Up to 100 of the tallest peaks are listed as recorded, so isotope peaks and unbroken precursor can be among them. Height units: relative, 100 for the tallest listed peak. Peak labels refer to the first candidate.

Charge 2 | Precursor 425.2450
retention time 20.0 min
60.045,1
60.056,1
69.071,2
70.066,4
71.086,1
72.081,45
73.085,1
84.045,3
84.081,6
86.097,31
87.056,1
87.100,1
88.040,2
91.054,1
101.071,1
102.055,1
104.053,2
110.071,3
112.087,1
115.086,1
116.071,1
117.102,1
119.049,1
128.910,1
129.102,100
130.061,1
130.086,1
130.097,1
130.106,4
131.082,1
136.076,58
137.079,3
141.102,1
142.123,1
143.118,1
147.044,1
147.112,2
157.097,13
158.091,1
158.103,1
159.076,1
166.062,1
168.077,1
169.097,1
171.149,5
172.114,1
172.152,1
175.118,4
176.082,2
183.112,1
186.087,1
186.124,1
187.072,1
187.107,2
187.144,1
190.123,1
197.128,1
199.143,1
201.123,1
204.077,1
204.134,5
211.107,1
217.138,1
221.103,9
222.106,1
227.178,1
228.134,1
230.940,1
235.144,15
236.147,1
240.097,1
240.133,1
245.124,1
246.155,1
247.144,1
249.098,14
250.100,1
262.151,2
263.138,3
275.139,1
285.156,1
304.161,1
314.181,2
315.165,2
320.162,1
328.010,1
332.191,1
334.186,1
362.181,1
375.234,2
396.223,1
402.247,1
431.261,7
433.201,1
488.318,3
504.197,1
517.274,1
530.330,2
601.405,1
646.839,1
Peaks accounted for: 147.112 is y1 +K; 204.134 is y2 +G; 332.191 is y3 +Q; 431.261 is y4 +V; 530.330 is y5 +V; 157.097 is b2 +GV; 320.162 is b3 +Y; 130.086 is y1-NH3; 186.124 is y2-H2O; 187.107 is y2-NH3; 314.181 is y3-H2O; 315.165 is y3-NH3; 129.102 is a2; 158.091 is internal QG-CO; 171.149 is internal VV-CO; 186.087 is internal QG; 199.143 is internal VV; 228.134 is internal VQ; 235.144 is internal VY-CO; 263.138 is internal VY; 285.156 is internal VQG; 72.081 is Imm-V; 84.045 is Imm-Q-NH3; 84.081 is Imm-K-NH3; 101.071 is Imm-Q; 136.076 is Imm-Y; 73.085 is Imm-V M+1; 137.079 is Imm-Y M+1; 172.152 is internal VV-CO M+1; 236.147 is internal VY-CO M+1
ID: GVYVVQGK - 0.99
Modified residues: none | Monoisotopic mass: 848.4756 Da | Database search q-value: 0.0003 | Source protein: ATP-dependent zinc metalloprotease FtsH (ftsH, A0A0B6AK30) | Organism: Priestia megaterium | Precursor neutral mass: 848.475 Da

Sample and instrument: Organism: Priestia megaterium NBRC 15308 = ATCC 14581. The sample: strain: NBRC 15308 (ATCC 14581). Digest: trypsin. The instrument used was Q Exactive.